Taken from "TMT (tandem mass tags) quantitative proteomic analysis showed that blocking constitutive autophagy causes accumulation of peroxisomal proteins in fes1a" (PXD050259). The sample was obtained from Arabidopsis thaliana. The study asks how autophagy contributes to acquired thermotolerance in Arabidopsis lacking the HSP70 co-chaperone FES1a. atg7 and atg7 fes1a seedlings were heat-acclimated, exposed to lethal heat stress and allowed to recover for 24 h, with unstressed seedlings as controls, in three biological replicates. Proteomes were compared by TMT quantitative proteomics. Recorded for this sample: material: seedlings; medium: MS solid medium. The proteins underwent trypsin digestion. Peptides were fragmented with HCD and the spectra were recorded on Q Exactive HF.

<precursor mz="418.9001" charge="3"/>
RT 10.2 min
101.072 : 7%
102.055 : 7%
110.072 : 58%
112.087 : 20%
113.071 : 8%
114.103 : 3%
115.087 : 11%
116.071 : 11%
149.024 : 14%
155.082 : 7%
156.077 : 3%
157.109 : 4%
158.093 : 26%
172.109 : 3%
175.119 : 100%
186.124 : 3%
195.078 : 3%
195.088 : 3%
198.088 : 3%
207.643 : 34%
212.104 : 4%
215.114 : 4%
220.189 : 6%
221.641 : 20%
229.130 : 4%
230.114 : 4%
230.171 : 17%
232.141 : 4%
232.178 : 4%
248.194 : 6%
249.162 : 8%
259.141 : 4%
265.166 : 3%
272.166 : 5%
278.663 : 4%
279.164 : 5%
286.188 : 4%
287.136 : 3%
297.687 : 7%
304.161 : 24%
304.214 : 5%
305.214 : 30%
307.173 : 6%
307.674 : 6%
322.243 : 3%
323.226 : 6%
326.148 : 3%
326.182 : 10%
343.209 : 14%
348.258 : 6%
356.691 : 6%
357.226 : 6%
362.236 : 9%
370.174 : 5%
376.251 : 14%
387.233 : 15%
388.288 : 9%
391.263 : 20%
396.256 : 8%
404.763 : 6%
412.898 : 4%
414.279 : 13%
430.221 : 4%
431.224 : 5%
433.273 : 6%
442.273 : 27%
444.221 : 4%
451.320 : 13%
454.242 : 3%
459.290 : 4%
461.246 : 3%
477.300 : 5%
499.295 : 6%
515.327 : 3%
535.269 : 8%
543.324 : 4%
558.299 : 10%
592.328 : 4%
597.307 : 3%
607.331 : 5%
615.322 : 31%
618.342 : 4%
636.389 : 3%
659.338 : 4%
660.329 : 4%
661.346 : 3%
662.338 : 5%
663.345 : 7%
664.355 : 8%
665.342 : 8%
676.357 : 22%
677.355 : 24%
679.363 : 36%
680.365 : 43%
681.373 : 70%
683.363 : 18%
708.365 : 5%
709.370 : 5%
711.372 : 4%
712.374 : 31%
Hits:
1) (tmtpro)-HTPGSQPAR [99%]
Elemental formula: C47[13C]7H88N16[15N]2O16
Monoisotopic mass: 1253.6801 Da
Precursor error: -1.3 ppm
Measured neutral mass: 1253.678 Da
Assignments: 101.072 imm(Q) | 110.072 imm(H) | 112.087 imm(R-NH3) | 157.109 y1-H2O | 158.093 y1-NH3 | 172.109 y3++ | 175.119 y1 | 221.641 b1++ | 229.130 y2-NH3 | 272.166 b2++ | 305.214 cleaved tag | 326.182 y3-NH3 | 343.209 y3 | 356.691 y7++ | 370.174 int PGSQ | 412.898 precursor-H2O+++ | 414.279 a1 | 442.273 b1 | 454.242 y4-NH3 | 515.327 a2 | 543.324 b2 | 558.299 y5 | 597.307 y6-H2O | 615.322 y6 | 712.374 y7